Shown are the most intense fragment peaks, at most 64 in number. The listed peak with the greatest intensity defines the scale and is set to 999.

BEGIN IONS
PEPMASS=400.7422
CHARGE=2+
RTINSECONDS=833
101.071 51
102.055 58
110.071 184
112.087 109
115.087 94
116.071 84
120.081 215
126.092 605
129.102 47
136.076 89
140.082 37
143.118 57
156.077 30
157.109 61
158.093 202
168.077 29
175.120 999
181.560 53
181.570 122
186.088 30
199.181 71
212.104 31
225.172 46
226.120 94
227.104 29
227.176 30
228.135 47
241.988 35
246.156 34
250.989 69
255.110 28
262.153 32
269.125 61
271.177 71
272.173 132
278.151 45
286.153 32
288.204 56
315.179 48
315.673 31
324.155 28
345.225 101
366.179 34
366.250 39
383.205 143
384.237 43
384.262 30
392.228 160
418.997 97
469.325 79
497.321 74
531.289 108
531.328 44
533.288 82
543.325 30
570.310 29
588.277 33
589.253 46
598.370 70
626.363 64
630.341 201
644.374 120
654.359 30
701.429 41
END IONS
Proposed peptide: RLGGLER
Est. probability: 0.98
Calculated mass: 799.4664 Da | Backbone bonds with an ion: 5 of 6 | Source protein: RNA polymerase-associated protein RTF1 (RTF1, P53064) | Species: Saccharomyces cerevisiae | Measured neutral mass: 799.470 Da | Stretches of unproven order: none
Matched peaks: immonium E at 102.055, immonium R-NH3 at 112.087, y1-H2O+ at 157.109, y1-NH3+ at 158.093, y1+ at 175.120, int LGG at 228.135, y2-H2O+ at 286.153, b4+ at 384.237, prec-NH3++ at 392.228, a5+ at 469.325, b5+ at 497.321, y5+ at 531.289, a6+ at 598.370, b6+ at 626.363, y6+ at 644.374

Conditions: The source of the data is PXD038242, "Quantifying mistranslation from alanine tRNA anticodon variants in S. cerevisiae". The sample derives from Saccharomyces cerevisiae. The study measures how much alanine is wrongly incorporated into yeast proteins when cells express one of 57 alanine tRNAs with altered anticodons. Each strain carries a single-copy plasmid with one tRNA variant under doxycycline induction, and the proteome is analysed by LC-MS/MS to detect substitutions of the codon-specified amino acid by alanine. Recorded for this sample: material: cells; medium: medium lacking leucine and uracil. Cleavage enzyme: trypsin. Instrument: Orbitrap Eclipse, HCD.